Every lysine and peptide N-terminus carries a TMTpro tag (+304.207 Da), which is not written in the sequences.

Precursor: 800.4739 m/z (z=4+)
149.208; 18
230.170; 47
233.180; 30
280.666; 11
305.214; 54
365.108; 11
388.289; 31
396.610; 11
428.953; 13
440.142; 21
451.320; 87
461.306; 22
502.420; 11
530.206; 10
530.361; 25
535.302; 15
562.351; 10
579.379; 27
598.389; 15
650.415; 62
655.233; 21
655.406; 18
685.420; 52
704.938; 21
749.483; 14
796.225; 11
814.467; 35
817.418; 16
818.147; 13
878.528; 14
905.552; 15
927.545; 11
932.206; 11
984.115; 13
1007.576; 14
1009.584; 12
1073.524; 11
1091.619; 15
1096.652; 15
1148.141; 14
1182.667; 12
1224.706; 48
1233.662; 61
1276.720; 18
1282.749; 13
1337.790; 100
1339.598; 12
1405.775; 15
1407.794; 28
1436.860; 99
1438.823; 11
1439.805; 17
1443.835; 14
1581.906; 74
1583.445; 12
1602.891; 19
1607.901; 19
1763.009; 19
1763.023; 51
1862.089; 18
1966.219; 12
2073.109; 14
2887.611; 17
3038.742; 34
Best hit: TEKEQIVPKPEEEVAQK, probability 99%
Modified residues: only the fixed ones | Formula: C118[13C]28H244N26[15N]8O43 | Error: +0.4 ppm | Share of listed intensity explained: 46% | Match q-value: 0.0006 | Cleavage: one end was not made by the enzyme | Order not fixed by the main ion series: T1-E2, K3-E4, P8-K9, P10-E11
Interpreted peaks: 451.320 y1+ | 579.379 y2+ | 650.415 y3+ | 749.483 y4+ | 878.528 y5+ | 1007.576 y6+ | 1233.662 y8+ | 1763.023 y10+ | 1862.089 y11+ | 535.302 b2+ | 1096.652 b4+ | 1224.706 b5+ | 1337.790 b6+ | 1436.860 b7+ | 1966.219 b9+ | 562.351 y2-NH3+ | 796.225 precursor-NH3++++ | 530.361 internal PK | 305.214 tag ion

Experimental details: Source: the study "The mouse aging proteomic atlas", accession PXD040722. Taxonomy: Mus musculus. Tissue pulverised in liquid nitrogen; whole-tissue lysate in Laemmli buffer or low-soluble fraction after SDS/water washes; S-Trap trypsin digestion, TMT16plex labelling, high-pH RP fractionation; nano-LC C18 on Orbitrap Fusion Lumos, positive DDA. Conditions of this sample: strain: C57BL/6J; genotype: wild type; mixed in run: ages 6, 15, 24 and 30 months. Digestion: trypsin. Which instrument? Orbitrap Fusion Lumos.